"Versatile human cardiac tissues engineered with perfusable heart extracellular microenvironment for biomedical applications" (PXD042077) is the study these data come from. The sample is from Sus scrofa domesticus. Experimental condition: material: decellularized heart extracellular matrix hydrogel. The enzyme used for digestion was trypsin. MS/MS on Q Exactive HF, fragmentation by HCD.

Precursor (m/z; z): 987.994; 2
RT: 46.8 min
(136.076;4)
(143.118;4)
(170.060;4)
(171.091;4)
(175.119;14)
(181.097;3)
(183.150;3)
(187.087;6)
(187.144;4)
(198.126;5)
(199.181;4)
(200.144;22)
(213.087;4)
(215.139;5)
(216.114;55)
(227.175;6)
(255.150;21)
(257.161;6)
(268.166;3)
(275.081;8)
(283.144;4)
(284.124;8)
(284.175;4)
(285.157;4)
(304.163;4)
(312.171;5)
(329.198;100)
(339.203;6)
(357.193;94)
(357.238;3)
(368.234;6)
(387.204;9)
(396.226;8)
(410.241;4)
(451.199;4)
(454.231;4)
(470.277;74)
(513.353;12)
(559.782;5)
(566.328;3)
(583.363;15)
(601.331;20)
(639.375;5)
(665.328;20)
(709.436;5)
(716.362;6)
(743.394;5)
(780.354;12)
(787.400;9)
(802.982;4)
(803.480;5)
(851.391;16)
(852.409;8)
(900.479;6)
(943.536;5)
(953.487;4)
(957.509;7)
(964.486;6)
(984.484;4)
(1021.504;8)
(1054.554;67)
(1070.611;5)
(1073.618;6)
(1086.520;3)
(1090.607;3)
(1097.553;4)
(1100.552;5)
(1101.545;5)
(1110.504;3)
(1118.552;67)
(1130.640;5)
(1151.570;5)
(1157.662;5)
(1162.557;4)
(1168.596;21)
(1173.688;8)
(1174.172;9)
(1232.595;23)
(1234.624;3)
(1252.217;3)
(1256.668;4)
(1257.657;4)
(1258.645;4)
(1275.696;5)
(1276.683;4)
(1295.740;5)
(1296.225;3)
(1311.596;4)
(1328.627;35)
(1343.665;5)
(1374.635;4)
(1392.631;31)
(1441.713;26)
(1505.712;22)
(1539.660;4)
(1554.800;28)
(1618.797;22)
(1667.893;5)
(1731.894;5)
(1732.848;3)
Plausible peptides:
* [Carbamidomethyl]-WLLLC[Carbamidomethyl]NPGLADTIM[Oxidation]ER	strong
Modified residues: carbamidomethylation on the N-terminus, carbamidomethylation on C5 and oxidation on M14
Formula: C86H139N23O26S2
Calculated mass: 1973.9703 Da
Bond coverage: 14 of 15
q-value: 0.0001
Neutral mass: 1973.973 Da
Order not fixed by the main ion series: T12-I13
Matched peaks: 175.119 is y1+ | 304.163 is y2+ | 451.199 is y3+ | 665.328 is y5+ | 780.354 is y6+ | 851.391 is y7+ | 964.486 is y8+ | 1021.504 is y9+ | 1118.552 is y10+ | 559.782 is y10++ | 1232.595 is y11+ | 1392.631 is y12+ | 1505.712 is y13+ | 1618.797 is y14+ | 1731.894 is y15+ | 357.193 is b2+ | 470.277 is b3+ | 583.363 is b4+ | 743.394 is b5+ | 601.331 is y5-CH4SO+ | 716.362 is y6-CH4SO+ | 787.400 is y7-CH4SO+ | 900.479 is y8-CH4SO+ | 957.509 is y9-CH4SO+ | 1054.554 is y10-CH4SO+ | 1100.552 is y10-H2O+ | 1168.596 is y11-CH4SO+ | 1328.627 is y12-CH4SO+ | 1441.713 is y13-CH4SO+ | 1554.800 is y14-CH4SO+ | 1667.893 is y15-CH4SO+ | 216.114 is a1+ | 329.198 is a2+ | 187.144 is internal TI-CO | 199.181 is internal LL-CO | 215.139 is internal TI | 227.175 is internal LL | 268.166 is internal PGL | 275.081 is internal C[Carbamidomethyl]N | 339.203 is internal PGLA | 454.231 is internal PGLAD